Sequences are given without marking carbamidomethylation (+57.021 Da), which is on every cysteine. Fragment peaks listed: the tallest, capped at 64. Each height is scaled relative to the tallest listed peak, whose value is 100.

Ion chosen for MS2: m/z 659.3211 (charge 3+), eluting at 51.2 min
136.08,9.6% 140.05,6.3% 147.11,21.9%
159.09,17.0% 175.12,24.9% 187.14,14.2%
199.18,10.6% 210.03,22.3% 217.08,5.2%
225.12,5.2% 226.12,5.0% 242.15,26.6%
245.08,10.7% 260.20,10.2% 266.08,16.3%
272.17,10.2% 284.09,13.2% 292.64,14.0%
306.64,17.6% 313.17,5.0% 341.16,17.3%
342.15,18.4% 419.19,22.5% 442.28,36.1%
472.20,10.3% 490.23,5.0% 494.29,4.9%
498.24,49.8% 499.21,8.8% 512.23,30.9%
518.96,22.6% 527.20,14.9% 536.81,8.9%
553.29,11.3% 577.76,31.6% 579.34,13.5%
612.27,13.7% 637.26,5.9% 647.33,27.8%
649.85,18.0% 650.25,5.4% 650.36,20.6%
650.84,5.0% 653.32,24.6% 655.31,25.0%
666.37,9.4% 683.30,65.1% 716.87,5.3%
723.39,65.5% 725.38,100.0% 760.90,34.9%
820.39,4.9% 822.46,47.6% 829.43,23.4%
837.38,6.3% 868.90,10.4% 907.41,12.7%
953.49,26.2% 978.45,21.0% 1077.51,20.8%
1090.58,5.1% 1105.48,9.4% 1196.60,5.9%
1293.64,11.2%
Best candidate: RCGTHAPGWMVGSHPGLR, secure, 99%
PTMs: only the fixed ones; Molecular formula: C84H130N30O22S2; Calculated mass: 1974.9417 Da; Mass error: -0.1 ppm; Matched intensity: 48%; Backbone bonds with an ion: 11 of 17; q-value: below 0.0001; Stretches of unproven order: R1-H5, P15-L17
Fragment ions: 159.09 [immonium W]; 175.12 [y1]; 226.12 [int(APG)]; 306.64 [b5(2+)]; 341.16 [int(PGW)]; 342.15 [b6(2+)]; 419.19 [b8(2+)]; 442.28 [y4]; 472.20 [int(PGWM)]; 512.23 [b9(2+)]; 577.76 [b10(2+)]; 579.34 [y5]; 612.27 [b5]; 647.33 [y12(2+)]; 653.32 [precursor-18(3+)]; 655.31 [a6]; 666.37 [y6]; 683.30 [b6]; 723.39 [y7]; 822.46 [y8]; 837.38 [b8]; 953.49 [y9]; 1196.60 [y11]; 1293.64 [y12]

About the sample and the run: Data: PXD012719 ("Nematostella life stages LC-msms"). The origin of the sample is Nematostella vectensis. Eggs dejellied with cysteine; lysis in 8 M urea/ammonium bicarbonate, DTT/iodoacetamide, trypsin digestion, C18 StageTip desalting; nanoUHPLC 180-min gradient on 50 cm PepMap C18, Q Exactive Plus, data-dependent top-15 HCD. The proteins had been digested by trypsin. MS2 fragmentation method: HCD.